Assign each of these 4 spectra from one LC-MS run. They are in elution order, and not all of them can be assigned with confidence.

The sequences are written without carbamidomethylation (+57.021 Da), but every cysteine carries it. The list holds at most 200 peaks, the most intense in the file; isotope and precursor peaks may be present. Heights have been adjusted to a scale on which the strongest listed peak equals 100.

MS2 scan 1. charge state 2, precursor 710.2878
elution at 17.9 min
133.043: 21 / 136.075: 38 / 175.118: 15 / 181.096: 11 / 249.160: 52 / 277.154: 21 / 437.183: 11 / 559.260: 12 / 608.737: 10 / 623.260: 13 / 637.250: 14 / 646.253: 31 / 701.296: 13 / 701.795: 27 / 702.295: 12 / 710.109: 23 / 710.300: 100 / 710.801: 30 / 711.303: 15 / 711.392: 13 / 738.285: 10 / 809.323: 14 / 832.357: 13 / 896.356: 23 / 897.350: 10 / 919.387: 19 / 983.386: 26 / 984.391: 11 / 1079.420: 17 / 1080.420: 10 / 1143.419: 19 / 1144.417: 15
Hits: {"IYCSSADWM[Oxidation]DR": "high"}
Chemical formula: C59H86N16O21S2 | Mass error: +1.1 ppm | Precursor neutral mass: 1418.561 Da
Annotation: immonium C(cam) = 133.043; immonium Y = 136.075; y1 = 175.118; a2 = 249.160; b2 = 277.154; b3 = 437.183; y4-CH4SO = 559.260; y4 = 623.260; y5 = 738.285; y6 = 809.323; y7-CH4SO = 832.357; y7 = 896.356; y8-CH4SO = 919.387; b8 = 983.386; b8 13C = 984.391; y9-CH4SO = 1079.420; y9-CH4SO 13C = 1080.420; y9 = 1143.419; y9 13C = 1144.417

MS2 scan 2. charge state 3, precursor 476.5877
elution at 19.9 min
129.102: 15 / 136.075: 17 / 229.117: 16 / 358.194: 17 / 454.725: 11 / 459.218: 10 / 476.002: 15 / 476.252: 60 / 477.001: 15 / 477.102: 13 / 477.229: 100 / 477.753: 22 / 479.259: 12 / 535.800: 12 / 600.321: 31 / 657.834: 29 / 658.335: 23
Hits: {"LDELLEGPTRER": "fairly high"}
Chemical formula: C60H102N18O22 | Mass error: -0.2 ppm | Precursor neutral mass: 1426.741 Da
Annotation: b2 = 229.117; y6 2+ = 358.194; y8 2+ = 479.259; y9 2+ = 535.800; y10 2+ = 600.321; y11 2+ = 657.834; y11 2+ 13C = 658.335

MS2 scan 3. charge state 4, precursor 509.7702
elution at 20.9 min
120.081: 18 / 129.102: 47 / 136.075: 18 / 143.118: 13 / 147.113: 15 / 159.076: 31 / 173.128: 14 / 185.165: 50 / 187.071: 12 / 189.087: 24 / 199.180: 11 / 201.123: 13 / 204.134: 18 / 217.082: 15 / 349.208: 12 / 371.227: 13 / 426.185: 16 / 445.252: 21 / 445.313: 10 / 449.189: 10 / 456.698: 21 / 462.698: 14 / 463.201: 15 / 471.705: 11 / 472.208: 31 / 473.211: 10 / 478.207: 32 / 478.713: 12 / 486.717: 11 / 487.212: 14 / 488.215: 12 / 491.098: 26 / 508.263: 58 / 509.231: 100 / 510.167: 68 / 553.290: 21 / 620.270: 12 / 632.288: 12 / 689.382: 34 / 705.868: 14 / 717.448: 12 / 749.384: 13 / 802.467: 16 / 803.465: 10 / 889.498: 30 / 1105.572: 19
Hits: {"LVM[Oxidation]KDGTAVSESLDELKGK": "fairly high"}
Chemical formula: C86H150N22O32S | Mass error: +0.5 ppm | Precursor neutral mass: 2035.052 Da
Annotation: y1-H2O = 129.102; y1 = 147.113; a2 = 185.165; y2 = 204.134; int. ELK = 371.227; y8 2+ = 445.252; y4 = 445.313; y10 2+ = 553.290; y6 = 689.382; y7 = 802.467; y7 13C = 803.465; y8 = 889.498; y10 = 1105.572

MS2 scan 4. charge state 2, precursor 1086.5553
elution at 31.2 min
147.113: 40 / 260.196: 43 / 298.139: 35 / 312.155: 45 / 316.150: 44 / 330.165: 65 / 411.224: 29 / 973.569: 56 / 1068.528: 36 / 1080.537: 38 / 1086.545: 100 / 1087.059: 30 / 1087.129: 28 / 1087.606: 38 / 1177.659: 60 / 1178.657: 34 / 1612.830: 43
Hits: {"IDTVMSNSFGFGGTNATLVLK": "medium", "LDTVMSNSFGFGGTNATLVLK": "very low"}
I/L variants: identical fragment masses.
Precursor neutral mass: 2171.096 Da
Annotation, taking the likeliest candidate: y1 = 147.113; y2 = 260.196; int. DTV-H2O = 298.139; b3-H2O = 312.155; int. DTV = 316.150; b3 = 330.165; b4-H2O = 411.224; y10 = 973.569; precursor 2+ = 1086.545; y12 = 1177.659; y12 13C = 1178.657; y16 = 1612.830

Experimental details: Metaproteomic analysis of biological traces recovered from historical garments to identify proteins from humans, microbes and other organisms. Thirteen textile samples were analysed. Sample conditions: material: biological traces on historical clothing; extract: SDS-PAGE single band, trypsin digest. Protease: trypsin. MS used: Orbitrap Astral.